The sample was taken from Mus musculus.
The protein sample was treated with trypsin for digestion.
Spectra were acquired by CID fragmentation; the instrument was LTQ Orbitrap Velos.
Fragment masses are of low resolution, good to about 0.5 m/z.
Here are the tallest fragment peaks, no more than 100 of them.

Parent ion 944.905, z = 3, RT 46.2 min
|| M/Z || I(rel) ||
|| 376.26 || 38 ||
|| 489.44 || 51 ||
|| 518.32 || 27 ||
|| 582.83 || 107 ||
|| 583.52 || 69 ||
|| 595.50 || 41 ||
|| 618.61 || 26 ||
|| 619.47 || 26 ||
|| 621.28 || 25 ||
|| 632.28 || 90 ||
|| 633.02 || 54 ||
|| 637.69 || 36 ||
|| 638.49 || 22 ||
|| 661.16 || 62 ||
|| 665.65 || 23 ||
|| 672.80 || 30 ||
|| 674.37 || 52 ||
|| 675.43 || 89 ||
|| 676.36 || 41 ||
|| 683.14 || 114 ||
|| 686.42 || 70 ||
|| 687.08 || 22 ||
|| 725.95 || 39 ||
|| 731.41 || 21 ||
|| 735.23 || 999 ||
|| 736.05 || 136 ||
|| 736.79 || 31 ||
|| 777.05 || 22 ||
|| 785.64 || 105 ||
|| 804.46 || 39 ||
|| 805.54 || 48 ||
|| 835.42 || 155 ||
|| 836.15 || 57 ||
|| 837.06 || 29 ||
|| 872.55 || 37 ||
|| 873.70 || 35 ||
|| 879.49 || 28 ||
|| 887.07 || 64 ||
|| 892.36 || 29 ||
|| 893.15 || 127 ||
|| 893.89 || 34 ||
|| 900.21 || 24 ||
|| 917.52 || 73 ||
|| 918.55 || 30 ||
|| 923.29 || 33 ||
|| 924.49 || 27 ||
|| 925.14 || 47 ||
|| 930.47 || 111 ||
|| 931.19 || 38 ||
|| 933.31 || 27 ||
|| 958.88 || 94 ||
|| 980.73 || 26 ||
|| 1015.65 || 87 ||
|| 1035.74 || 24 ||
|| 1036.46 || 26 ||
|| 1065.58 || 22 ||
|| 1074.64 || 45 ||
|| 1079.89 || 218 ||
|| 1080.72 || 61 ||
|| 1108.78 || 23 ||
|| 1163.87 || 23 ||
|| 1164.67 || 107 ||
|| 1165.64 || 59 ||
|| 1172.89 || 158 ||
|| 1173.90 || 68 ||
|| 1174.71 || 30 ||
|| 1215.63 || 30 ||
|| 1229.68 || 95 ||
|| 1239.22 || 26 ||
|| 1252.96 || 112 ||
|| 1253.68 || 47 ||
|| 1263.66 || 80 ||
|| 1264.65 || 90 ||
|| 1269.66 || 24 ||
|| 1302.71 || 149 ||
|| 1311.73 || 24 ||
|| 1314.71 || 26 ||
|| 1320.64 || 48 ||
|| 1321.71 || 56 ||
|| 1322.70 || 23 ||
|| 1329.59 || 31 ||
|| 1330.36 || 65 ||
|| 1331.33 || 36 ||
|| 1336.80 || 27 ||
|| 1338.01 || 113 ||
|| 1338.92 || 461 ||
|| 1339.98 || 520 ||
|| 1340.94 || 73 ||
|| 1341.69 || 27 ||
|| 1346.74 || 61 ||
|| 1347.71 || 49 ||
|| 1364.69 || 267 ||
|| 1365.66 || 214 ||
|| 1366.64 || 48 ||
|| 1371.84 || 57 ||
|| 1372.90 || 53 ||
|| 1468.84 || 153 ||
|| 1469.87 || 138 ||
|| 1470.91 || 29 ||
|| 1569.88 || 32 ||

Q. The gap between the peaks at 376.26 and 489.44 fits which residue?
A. The spacing of 113.18 matches leucine or isoleucine (L/I), whose residue mass is 113.08.

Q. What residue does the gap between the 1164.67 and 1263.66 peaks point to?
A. Here the gap is 98.99, a match for valine (V) with its residue mass of 99.07.

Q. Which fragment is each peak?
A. 376.26 is y1 +K[TMT6plex] | 489.44 is y2 +L | 675.43 is y4 +GE | 804.46 is y5 +E | 917.52 is y6 +L | 1371.84 is y8 +PK[TMT6plex] | 1468.84 is y9 +P | 735.23 is y9 2+ | 1569.88 is y10 +T | 785.64 is y10 2+ | 1252.96 is y16 2+ | 872.55 is b4 | 1164.67 is b6 +YE | 582.83 is b6 2+ | 1263.66 is b7 +V | 632.28 is b7 2+ | 1364.69 is b8 +T | 683.14 is b8 2+ | 731.41 is b9 2+ +P | 958.88 is b11 2+ +PK[TMT6plex] | 1079.89 is b13 2+ +LE | 1172.89 is b15 2+ +GE | 1229.68 is b16 2+ +L | 835.42 is y11 2+ or y16 3+ | 676.36 is y4 13C | 918.55 is y6 13C | 1165.64 is b6 13C | 1365.66 is b8 13C | 1372.90 is y8 13C | 1469.87 is y9 13C

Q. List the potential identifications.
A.
  [TMT6plex]-VK[TMT6plex]GEYEVTPPK[TMT6plex]LEGELK[TMT6plex] (confident, 99%)